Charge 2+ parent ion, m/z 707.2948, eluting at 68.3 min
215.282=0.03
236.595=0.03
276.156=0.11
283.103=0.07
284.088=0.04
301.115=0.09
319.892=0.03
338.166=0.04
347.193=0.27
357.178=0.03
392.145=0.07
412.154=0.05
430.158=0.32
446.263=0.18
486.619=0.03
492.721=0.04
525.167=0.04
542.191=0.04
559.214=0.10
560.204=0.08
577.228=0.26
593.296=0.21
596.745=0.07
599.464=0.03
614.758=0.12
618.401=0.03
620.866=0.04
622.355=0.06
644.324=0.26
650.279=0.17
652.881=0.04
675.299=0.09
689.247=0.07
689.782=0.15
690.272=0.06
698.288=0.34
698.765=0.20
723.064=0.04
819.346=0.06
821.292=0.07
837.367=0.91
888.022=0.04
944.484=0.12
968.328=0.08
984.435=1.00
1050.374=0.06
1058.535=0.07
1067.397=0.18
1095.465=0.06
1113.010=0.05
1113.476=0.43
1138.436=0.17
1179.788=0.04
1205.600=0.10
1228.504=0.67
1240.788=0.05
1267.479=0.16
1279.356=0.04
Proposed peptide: NADEFEDM[Oxidation]VAEK
Reliability: very high
Modified residues: oxidation on M8 | Molecular formula: C58H88N14O25S | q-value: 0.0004 | Residues the ladder does not order: E6-D7
Labelled peaks:
276.156 → y2
283.103 → b3-H2O
284.088 → b3-NH3
301.115 → b3
347.193 → y3
392.145 → DEF internal
430.158 → b4
446.263 → y4
492.721 → y8^2
559.214 → b5-H2O
560.204 → b5-NH3
577.228 → b5
593.296 → y5
614.758 → y10^2
644.324 → y6-CH4SO
650.279 → y11^2
675.299 → precursor-CH4SO^2
689.247 → b6-NH3
698.288 → precursor-H2O^2
821.292 → b7
837.367 → y7
968.328 → b8
984.435 → y8
1050.374 → b9-NH3
1067.397 → b9
1095.465 → y9-H2O
1113.476 → y9
1138.436 → b10
1228.504 → y10
1267.479 → b11

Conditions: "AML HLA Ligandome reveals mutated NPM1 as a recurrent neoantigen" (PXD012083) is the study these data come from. The sample was obtained from Homo sapiens. Experimental condition: material: peripheral blood mononuclear cells; clinical group: acute myeloid leukemia; extract: HLA-bound peptides (immunoprecipitation). Digestion: none; peptides measured without protease treatment. Fragmentation used: CID.